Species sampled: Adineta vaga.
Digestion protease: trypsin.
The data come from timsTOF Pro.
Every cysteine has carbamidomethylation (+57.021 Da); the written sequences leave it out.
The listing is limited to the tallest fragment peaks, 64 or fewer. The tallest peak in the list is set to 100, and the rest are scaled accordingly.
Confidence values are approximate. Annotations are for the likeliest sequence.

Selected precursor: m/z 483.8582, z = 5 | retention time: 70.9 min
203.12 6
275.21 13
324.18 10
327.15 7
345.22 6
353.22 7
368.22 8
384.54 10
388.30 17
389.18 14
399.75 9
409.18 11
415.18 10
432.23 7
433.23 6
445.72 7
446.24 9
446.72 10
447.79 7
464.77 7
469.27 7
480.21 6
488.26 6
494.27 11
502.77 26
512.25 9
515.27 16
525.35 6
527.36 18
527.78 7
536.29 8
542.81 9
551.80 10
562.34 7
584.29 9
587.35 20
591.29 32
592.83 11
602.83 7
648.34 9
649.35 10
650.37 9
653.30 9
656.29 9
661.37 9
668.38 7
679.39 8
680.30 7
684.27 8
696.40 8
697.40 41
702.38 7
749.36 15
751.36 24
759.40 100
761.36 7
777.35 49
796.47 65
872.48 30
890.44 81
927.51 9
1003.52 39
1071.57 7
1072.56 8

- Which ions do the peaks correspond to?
  890.44: b9
796.47: y7
697.40: y6
1003.52: b10
591.29: b6
388.30: y3
275.21: y2
409.18: internal-VGN[Deamidated]H
592.83: y11(2+)
551.80: b11(2+)
648.34: y12-H2O(2+)
927.51: y8
536.29: y10(2+)
1071.57: y10
445.72: b9(2+)
527.78: y10-NH3(2+)
525.35: y4

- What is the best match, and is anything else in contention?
  IPGHEGIGEIVELGSMVGN[Deamidated]HLKK - confident, 98%

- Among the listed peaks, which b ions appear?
  b6, b9, b10 and b11.

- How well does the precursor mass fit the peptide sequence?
  Taking 483.8598 as the calculated m/z, the error equals -3.4 ppm.